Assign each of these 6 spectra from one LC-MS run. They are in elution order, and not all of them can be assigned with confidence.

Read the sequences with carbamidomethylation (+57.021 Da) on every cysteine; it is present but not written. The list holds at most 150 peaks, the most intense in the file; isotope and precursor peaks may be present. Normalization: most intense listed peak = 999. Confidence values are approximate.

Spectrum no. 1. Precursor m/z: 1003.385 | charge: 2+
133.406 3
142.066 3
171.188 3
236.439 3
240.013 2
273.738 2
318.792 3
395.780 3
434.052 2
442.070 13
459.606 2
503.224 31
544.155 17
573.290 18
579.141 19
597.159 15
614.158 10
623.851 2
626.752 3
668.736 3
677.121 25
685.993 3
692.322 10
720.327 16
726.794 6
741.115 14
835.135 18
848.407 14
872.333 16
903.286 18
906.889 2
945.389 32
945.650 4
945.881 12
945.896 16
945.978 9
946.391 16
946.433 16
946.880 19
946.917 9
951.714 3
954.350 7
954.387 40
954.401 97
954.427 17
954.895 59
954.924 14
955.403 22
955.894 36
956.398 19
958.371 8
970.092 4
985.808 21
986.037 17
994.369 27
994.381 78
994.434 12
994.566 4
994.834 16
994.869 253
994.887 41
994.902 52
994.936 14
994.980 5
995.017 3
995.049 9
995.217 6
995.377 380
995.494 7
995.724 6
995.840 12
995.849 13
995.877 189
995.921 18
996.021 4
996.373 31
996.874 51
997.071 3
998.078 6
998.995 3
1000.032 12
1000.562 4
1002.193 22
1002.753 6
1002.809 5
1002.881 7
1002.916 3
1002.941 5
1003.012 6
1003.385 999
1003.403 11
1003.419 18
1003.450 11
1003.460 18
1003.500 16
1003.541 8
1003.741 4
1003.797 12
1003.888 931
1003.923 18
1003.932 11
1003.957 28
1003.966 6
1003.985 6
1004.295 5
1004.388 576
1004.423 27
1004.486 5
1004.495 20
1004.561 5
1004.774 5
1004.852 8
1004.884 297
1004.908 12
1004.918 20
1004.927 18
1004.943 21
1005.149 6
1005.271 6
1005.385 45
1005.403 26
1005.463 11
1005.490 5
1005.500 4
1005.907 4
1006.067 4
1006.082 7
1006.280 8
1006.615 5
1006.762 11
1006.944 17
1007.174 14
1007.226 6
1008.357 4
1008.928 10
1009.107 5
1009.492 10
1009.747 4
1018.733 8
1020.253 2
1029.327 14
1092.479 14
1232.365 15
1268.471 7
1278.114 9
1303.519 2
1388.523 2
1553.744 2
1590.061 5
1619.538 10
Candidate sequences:
1) QKMDS[Phospho]DEDEKEGEEEK: fairly confident
Theoretical neutral mass: 2004.7507 Da | Measured neutral mass: 2004.755 Da | Residues the ladder does not order: Q1-D4, S5-E7, K10-K16
Annotated peaks: [(503.224, "b4"), (848.407, "y7"), (954.401, "precursor-H3PO4++"), (954.895, "precursor-H3PO4++ isotope"), (955.403, "precursor-H3PO4++ 2nd isotope"), (994.381, "precursor-H2O++"), (994.869, "precursor-NH3++"), (1003.385, "precursor++"), (1029.327, "b8"), (1092.479, "y9"), (1268.471, "b10-H2O")]

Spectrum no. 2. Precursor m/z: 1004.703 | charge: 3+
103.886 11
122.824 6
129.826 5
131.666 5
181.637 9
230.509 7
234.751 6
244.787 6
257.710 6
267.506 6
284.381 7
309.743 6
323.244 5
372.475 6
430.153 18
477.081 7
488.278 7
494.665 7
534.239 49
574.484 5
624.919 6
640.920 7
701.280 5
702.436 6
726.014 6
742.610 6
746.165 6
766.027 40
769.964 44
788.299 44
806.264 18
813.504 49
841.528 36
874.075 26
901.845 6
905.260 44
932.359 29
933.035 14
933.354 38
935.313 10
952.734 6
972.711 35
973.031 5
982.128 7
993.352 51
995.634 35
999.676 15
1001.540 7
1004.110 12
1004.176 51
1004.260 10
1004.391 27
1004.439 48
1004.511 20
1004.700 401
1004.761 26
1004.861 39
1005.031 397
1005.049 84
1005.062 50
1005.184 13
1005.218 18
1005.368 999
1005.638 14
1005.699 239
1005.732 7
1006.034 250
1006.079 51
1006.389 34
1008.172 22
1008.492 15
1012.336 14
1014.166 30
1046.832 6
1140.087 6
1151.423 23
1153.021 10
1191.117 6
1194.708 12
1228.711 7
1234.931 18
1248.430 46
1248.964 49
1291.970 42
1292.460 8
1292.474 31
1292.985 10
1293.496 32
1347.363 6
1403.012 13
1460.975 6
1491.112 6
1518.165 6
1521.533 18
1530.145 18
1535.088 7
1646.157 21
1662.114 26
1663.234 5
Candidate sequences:
1) GDEQSCEEDVSS[Phospho]DTCPKEEDTEEEK: doubtful
2) GDEQSCEEDVSSDTCPKEEDT[Phospho]EEEK: doubtful
3) GDEQSCEEDVSSDT[Phospho]CPKEEDTEEEK: doubtful
4) GDEQSCEEDVS[Phospho]SDTCPKEEDTEEEK: doubtful
Too few site-determining ions to place the modification firmly.
Measured neutral mass: 3011.087 Da
Annotated peaks (first sequence): [(430.153, "b4"), (534.239, "y4"), (806.264, "b7"), (932.359, "y15++"), (935.313, "b8"), (1004.700, "precursor+++"), (1005.031, "precursor+++ isotope"), (1248.430, "y20++"), (1291.970, "y21++"), (1292.474, "y21++ isotope"), (1292.985, "y21++ 2nd isotope"), (1521.533, "b14-H3PO4")]

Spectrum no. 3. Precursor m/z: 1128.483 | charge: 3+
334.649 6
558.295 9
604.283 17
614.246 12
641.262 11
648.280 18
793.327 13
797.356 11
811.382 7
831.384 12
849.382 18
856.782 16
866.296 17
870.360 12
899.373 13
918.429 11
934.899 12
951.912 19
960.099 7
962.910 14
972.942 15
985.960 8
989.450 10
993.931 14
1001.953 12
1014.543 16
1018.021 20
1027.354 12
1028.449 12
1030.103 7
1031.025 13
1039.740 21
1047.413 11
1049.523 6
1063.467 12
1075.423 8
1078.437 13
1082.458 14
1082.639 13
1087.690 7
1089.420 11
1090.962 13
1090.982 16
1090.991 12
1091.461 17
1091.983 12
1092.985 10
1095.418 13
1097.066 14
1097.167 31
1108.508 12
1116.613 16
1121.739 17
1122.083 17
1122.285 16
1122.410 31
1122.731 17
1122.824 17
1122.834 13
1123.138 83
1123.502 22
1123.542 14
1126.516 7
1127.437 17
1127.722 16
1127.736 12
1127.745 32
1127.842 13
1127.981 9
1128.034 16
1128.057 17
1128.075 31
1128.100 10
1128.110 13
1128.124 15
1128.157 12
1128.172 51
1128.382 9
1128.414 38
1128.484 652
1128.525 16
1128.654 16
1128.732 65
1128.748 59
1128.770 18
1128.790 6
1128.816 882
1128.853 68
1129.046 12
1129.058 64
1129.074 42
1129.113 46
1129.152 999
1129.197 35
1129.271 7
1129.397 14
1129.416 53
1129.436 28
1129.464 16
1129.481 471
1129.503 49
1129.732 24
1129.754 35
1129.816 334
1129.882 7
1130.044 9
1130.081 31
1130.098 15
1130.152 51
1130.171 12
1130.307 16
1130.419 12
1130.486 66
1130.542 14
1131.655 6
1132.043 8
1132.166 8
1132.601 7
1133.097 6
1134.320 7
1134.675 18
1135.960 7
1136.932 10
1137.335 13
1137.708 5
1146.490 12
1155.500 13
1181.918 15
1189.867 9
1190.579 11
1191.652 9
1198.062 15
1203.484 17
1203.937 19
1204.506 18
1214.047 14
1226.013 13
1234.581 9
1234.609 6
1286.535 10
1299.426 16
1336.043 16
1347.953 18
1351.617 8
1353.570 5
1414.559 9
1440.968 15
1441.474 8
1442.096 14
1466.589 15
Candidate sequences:
1) REESPM[Oxidation]DVDQPS[Phospho]PSAQDTQSIASDGTPQGEK: doubtful
2) REESPM[Oxidation]DVDQPSPSAQDTQS[Phospho]IASDGTPQGEK: doubtful
3) REESPM[Oxidation]DVDQPSPS[Phospho]AQDTQSIASDGTPQGEK: doubtful
4) REESPM[Oxidation]DVDQPSPSAQDT[Phospho]QSIASDGTPQGEK: doubtful
Too few site-determining ions to place the modification firmly.
Measured neutral mass: 3382.427 Da
Annotated peaks (first sequence): [(558.295, "y5"), (831.384, "y8"), (918.429, "y9"), (989.450, "y10"), (1075.423, "b9"), (1082.458, "y21-NH3++"), (1089.420, "b19-NH3++"), (1090.962, "y21++"), (1091.461, "y21++ isotope"), (1122.824, "precursor-NH3+++"), (1146.490, "y22-NH3++"), (1203.484, "b10"), (1466.589, "b13-H3PO4")]

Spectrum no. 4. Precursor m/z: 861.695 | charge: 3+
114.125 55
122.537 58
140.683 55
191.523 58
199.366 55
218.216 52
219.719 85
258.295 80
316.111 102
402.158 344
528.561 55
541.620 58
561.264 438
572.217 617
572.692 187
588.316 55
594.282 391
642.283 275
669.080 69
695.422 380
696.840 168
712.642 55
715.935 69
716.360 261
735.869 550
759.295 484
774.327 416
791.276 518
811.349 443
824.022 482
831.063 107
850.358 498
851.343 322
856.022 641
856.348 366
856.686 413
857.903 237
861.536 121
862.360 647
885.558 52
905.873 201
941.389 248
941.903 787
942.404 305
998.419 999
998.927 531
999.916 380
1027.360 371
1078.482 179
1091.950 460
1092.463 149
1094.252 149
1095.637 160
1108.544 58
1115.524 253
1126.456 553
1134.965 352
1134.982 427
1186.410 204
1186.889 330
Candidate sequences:
1) [Acetyl]-ASNSWNASSS[Phospho]PGEAREDGPEGLDK: tentative
2) [Acetyl]-ASNSWNASS[Phospho]SPGEAREDGPEGLDK: doubtful
3) [Acetyl]-ASNSWNAS[Phospho]SSPGEAREDGPEGLDK: doubtful
Too few site-determining ions to place the modification firmly.
Measured neutral mass: 2582.063 Da
Annotated peaks (first sequence): [(402.158, "b4"), (856.022, "precursor-NH3+++"), (905.873, "y17++"), (941.389, "y18++"), (998.419, "y19++"), (998.927, "y19++ isotope"), (1115.524, "y10"), (1126.456, "y21-NH3++"), (1134.965, "y21++")]

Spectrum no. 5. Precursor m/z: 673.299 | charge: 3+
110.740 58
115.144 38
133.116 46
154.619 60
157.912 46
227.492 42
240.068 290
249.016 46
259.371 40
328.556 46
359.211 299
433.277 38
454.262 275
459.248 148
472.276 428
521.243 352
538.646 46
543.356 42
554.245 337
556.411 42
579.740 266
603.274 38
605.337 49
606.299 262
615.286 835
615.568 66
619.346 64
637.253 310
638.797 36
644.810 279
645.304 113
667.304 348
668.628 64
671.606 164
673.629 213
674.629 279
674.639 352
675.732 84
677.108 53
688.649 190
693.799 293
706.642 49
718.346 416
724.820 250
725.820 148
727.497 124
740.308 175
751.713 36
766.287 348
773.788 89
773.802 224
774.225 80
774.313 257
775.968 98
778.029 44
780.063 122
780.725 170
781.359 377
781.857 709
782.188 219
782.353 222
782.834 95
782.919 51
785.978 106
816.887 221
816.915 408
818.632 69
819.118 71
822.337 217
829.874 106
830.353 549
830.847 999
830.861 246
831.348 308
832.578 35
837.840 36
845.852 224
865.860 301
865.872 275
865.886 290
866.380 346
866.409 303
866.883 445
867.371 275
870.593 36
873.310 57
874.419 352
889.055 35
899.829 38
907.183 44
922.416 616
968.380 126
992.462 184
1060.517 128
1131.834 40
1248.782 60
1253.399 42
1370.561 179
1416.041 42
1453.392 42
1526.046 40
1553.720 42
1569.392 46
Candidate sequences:
1) SSLALCLDS[Phospho]DSEDELKR: tentative
2) SSLALCLDSDS[Phospho]EDELKR: doubtful
Too few site-determining ions to place the modification firmly.
Measured neutral mass: 2016.875 Da
Annotated peaks (first sequence): [(472.276, "b5"), (579.740, "y9++"), (637.253, "y10++"), (644.810, "y11-H3PO4++"), (693.799, "y11++"), (724.820, "y12-H3PO4++"), (781.359, "y13-H3PO4++"), (781.857, "y13-H3PO4++ isotope"), (782.353, "y13-H3PO4++ 2nd isotope"), (816.887, "y14-H3PO4++"), (830.353, "y13++"), (830.861, "y13++ isotope"), (865.872, "y14++"), (866.380, "y14++ isotope"), (866.883, "y14++ 2nd isotope"), (922.416, "y15++")]

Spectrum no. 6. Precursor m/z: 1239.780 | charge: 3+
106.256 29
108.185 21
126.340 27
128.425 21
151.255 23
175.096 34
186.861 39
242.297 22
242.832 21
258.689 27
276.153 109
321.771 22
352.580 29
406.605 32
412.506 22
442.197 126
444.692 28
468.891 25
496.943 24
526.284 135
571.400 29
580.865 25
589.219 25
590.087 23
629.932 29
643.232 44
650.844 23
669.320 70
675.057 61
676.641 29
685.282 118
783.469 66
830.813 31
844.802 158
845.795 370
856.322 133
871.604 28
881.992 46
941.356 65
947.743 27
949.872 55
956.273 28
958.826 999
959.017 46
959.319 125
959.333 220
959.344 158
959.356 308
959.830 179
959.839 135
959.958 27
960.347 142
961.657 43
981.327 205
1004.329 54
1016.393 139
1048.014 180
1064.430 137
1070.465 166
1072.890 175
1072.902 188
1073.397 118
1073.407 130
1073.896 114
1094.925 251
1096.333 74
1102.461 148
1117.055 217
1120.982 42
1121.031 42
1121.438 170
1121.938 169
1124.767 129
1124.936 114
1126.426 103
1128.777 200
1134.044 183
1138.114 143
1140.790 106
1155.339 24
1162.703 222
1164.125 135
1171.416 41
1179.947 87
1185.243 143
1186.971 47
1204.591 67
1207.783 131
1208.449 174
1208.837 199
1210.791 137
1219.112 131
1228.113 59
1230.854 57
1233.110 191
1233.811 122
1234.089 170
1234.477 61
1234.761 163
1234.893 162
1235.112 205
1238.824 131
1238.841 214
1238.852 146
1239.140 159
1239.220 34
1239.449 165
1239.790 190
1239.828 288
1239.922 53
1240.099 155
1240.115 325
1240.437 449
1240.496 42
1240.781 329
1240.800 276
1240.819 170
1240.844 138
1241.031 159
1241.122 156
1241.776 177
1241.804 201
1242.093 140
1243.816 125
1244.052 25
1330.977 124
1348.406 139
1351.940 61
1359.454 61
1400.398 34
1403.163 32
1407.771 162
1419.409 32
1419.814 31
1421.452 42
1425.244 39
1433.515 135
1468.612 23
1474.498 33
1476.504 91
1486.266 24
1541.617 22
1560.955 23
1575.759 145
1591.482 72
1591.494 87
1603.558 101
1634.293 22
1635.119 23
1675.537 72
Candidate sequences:
1) FSEM[Oxidation]MNNMGGDEDVDLPEVDGADDDSQDS[Phospho]DDEK: tentative
2) FSEM[Oxidation]MNNMGGDEDVDLPEVDGADDDS[Phospho]QDSDDEK: doubtful
3) FSEMM[Oxidation]NNMGGDEDVDLPEVDGADDDS[Phospho]QDSDDEK: doubtful
4) FSEMMNNM[Oxidation]GGDEDVDLPEVDGADDDS[Phospho]QDSDDEK: doubtful
Too few site-determining ions to place the modification firmly.
Measured neutral mass: 3716.318 Da
Annotated peaks (first sequence): [(276.153, "y2"), (845.795, "y15++"), (958.826, "y17++"), (959.319, "y17++ isotope"), (959.333, "y17++ isotope"), (959.830, "y17++ 2nd isotope"), (1072.890, "y19++"), (1073.397, "y19++ isotope"), (1073.896, "y19++ 2nd isotope"), (1171.416, "y21-NH3++"), (1179.947, "y21++"), (1234.089, "precursor-NH3+++"), (1348.406, "y11"), (1359.454, "b12"), (1474.498, "b13"), (1591.494, "y14")]

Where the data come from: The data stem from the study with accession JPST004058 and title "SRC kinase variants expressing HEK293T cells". Sample from Homo sapiens. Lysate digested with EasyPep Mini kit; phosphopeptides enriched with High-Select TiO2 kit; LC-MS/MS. Sample conditions: strain: HEK293T; material: cell lysate; extract: TiO2 phosphopeptide enrichment; genotype: GFP only (control). Peptides were produced with trypsin as the protease.